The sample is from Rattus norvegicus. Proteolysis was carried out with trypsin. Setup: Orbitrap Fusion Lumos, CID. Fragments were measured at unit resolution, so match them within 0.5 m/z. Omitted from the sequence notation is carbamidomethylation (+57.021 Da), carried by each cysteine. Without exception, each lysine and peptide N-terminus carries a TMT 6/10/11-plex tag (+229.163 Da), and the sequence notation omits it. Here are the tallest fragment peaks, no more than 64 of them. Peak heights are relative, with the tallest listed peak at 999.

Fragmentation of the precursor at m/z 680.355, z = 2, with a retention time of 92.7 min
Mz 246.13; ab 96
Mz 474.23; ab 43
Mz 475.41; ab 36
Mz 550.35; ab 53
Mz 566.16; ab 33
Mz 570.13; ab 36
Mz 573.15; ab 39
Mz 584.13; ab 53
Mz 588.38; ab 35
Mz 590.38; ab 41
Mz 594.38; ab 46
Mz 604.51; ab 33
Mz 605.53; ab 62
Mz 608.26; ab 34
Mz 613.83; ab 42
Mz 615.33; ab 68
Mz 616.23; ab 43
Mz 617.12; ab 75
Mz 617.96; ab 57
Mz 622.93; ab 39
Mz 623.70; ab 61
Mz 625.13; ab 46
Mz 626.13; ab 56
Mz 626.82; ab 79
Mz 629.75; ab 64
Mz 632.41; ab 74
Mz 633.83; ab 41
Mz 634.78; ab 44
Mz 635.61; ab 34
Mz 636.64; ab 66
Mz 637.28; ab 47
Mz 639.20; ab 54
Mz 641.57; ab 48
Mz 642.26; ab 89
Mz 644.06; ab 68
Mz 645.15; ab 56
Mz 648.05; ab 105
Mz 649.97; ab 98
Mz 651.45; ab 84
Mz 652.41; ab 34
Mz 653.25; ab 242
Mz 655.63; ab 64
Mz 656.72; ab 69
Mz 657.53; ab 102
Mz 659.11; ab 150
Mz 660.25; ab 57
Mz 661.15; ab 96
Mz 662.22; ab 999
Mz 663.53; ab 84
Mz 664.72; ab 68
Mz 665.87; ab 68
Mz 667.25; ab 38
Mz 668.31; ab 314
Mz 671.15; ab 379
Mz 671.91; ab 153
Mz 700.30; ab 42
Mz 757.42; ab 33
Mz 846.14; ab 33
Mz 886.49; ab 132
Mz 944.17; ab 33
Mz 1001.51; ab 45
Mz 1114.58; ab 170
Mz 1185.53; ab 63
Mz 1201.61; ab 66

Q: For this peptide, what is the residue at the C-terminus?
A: Arginine, i.e. R.

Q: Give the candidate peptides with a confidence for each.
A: ENNLGEVEAR
Confidence: firm

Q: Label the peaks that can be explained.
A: 671.15 parent-18(2+) | 1114.58 b_8 | 886.49 b_6 | 246.13 y_2 | 642.26 y_6-18 | 1185.53 b_9 | 1001.51 y_9 | 474.23 y_4 | 700.30 b_4 | 757.42 b_5

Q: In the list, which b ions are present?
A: b4, b5, b6, b8 and b9.

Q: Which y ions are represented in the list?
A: y2, y4 and y9.